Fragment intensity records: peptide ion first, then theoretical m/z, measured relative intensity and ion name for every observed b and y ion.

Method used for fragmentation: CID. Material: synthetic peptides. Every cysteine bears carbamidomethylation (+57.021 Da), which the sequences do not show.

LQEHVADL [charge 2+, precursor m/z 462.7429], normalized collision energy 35
132.102:3 = y1+
242.150:19 = b2+
247.129:27 = y2+
304.164:1 = b5++
318.166:5 = y3+
339.682:3 = b6++
371.193:4 = b3+
397.196:100 = b7++
406.201:8 = y7++
417.234:7 = y4+
508.251:12 = b4+
554.293:4 = y5+
607.320:15 = b5+
678.357:43 = b6+
683.336:36 = y6+
793.384:51 = b7+
811.394:7 = y7+

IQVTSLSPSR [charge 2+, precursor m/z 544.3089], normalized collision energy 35
175.119:1 = y1+
242.150:41 = b2+
341.218:20 = b3+
359.204:22 = y3+
423.738:7 = y8++
442.266:8 = b4+
446.236:39 = y4+
487.767:7 = y9++
529.298:8 = b5+
559.320:16 = y5+
642.382:15 = b6+
646.352:22 = y6+
729.414:8 = b7+
747.400:63 = y7+
826.467:1 = b8+
846.468:100 = y8+
913.499:1 = b9+
974.527:1 = y9+

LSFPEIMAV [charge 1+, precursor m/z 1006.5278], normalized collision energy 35
433.248:1 = y4+
562.291:1 = y5+
574.287:6 = b5+
659.343:59 = y6+
687.371:100 = b6+
806.412:17 = y7+
818.412:36 = b7+
889.449:74 = b8+
893.444:1 = y8+

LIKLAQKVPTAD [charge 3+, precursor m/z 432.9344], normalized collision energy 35
134.045:12 = y1+
205.082:5 = y2+
227.175:5 = b2+
315.676:5 = y6++
355.270:7 = b3+
379.706:36 = y7++
398.276:5 = b7++
403.182:10 = y4+
415.224:48 = y8++
447.810:5 = b8++
471.766:29 = y9++
496.337:2 = b9++
535.814:24 = y10++
539.392:7 = b5+
546.861:24 = b10++
582.379:100 = b11++
592.356:12 = y11++
667.450:2 = b6+

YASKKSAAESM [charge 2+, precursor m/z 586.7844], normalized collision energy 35
235.108:34 = b2+
237.090:45 = y2+
322.140:13 = b3+
366.133:6 = y3+
404.222:8 = b8++
437.170:8 = y4+
450.235:15 = b4+
468.743:62 = b9++
469.734:89 = y9++
505.253:42 = y10++
508.207:6 = y5+
512.259:64 = b10++
578.330:100 = b5+
665.362:8 = b6+
723.334:42 = y7+
736.399:26 = b7+
807.436:42 = b8+
851.429:19 = y8+
936.479:72 = b9+
938.461:70 = y9+
1009.498:6 = y10+
1023.511:9 = b10+

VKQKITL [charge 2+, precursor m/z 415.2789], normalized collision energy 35
132.102:5 = y1+
228.171:28 = b2+
233.150:26 = y2+
299.208:2 = b5++
346.234:3 = y3+
349.732:36 = b6++
356.229:11 = b3+
365.745:61 = y6++
474.329:15 = y4+
484.324:8 = b4+
597.408:18 = b5+
602.387:100 = y5+
698.456:11 = b6+
730.482:6 = y6+

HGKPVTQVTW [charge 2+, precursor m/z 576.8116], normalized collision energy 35
195.088:8 = b2+
205.097:13 = y1+
260.156:2 = b5++
306.145:50 = y2+
310.679:3 = b6++
323.183:7 = b3+
374.709:4 = b7++
405.213:4 = y3+
424.243:37 = b8++
474.767:100 = b9++
508.282:1 = y9++
519.304:19 = b5+
533.272:5 = y4+
620.352:15 = b6+
634.320:5 = y5+
748.410:21 = b7+
830.441:14 = y7+
847.478:73 = b8+
948.526:12 = b9+
958.536:4 = y8+
1015.557:12 = y9+

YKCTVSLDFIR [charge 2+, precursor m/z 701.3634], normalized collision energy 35
288.203:3 = y2+
292.166:19 = b2+
435.271:17 = y3+
452.196:15 = b3+
550.298:9 = y4+
553.244:5 = b4+
555.784:3 = y9++
619.832:15 = y10++
652.312:21 = b5+
663.382:8 = y5+
739.344:4 = b6+
750.414:53 = y6+
849.483:19 = y7+
852.428:6 = b7+
950.531:38 = y8+
967.455:14 = b8+
1110.561:100 = y9+
1114.524:2 = b9+
1227.608:6 = b10+

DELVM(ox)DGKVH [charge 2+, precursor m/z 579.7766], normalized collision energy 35
245.077:43 = b2+
255.145:10 = y2+
351.666:10 = y6++
358.161:56 = b3+
383.240:6 = y3+
401.200:31 = y7++
440.262:22 = y4+
452.708:1 = b8++
457.229:18 = b4+
457.742:65 = y8++
502.242:3 = b9++
522.263:44 = y9++
555.289:29 = y5+
604.265:4 = b5+
702.324:100 = y6+
719.292:7 = b6+
776.313:1 = b7+
801.392:68 = y7+
904.408:9 = b8+
914.476:15 = y8+
1003.477:54 = b9+

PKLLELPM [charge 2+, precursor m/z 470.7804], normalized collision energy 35
150.058:6 = y1+
226.155:10 = b2+
247.111:95 = y2+
339.239:13 = b3+
347.729:5 = b6++
360.195:24 = y3+
396.255:45 = b7++
452.323:72 = b4+
489.238:12 = y4+
581.366:26 = b5+
602.322:2 = y5+
694.450:100 = b6+
715.406:5 = y6+
791.503:7 = b7+
843.501:3 = y7+